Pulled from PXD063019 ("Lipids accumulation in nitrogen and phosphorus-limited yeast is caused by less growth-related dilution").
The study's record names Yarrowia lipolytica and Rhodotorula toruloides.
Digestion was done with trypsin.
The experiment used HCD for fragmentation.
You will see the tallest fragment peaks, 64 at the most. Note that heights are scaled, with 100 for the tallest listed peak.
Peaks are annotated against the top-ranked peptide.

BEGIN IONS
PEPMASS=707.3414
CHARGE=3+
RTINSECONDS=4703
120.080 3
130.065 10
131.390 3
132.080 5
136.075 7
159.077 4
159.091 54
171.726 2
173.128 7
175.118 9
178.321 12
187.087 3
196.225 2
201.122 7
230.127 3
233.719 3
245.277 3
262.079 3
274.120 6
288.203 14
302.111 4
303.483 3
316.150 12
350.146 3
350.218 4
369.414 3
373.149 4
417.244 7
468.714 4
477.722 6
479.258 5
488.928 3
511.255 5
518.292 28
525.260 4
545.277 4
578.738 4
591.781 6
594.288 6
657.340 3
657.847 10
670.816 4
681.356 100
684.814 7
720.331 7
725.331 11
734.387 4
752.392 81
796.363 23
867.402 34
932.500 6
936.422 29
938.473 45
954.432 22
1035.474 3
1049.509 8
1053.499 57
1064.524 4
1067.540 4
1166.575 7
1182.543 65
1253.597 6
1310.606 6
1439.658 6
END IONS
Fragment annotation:
y1 175.118
y2 288.203
y3 417.244
y4 518.292
y5 681.356
y6 752.392
y7 938.473
y8 1053.499
y9 1166.575
b3 350.218
b4 479.258
b5 594.288
b6 725.331
b7 796.363
b8 867.402
b9 954.432
b9^2+ 477.722
b11 1182.543
b11^2+ 591.781
b12^2+ 684.814
b13 1439.658
b13^2+ 720.331
y6-H2O 734.387
b9-H2O 936.422
b9-H2O^2+ 468.714
b10-H2O 1049.509
b10-H2O^2+ 525.260
internal AS 159.077
internal SL-CO 173.128
internal SL 201.122
internal MAA 274.120
internal DW 302.111
internal SLD 316.150
internal DWA 373.149
immonium Y 136.075
immonium W 159.091
ID: VLHEDMAASLDWAYTEIR
Match confidence: 0.99
Alternatives: nothing close
Formula: C94H142N24O30S | Precursor mass error: -1.0 ppm | Cleavages seen: 15 of 17 | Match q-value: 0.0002 | Neutral mass: 2119.002 Da